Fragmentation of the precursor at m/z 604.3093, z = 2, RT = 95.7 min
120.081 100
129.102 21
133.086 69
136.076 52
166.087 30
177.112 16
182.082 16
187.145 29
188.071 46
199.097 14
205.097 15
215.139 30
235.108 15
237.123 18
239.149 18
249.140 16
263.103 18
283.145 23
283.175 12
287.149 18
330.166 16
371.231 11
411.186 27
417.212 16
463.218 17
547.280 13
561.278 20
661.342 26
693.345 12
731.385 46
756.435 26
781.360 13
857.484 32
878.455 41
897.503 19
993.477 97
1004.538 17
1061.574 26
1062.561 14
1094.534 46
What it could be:
  ITDFGLAREW, firm
Molecular formula: C56H82N14O16
Monoisotopic mass: 1206.6033 Da
Bonds covered: 6 of 9
Neutral mass: 1206.604 Da
Residues the ladder does not order: G5-L6, A7-E9
Marked peaks:
mz,ion
205.097,y1
561.278,y4
731.385,y6
878.455,y7
993.477,y8
1094.534,y9
215.139,b2
330.166,b3
187.145,a2
120.081,imm F

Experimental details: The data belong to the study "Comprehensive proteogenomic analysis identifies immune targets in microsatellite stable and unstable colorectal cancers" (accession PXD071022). Sampled organism(s): Homo sapiens. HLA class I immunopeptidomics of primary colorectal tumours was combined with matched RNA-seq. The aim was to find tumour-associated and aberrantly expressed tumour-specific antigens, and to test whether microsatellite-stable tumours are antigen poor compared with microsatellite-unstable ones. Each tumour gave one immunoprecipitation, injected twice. Conditions of this sample: material: primary tumor tissue (colon); clinical group: colorectal adenocarcinoma; extract: HLA class I peptides (W6/32 immunoprecipitation). Digestion protocol: none (no protease). Instrument for these spectra: Orbitrap Ascend.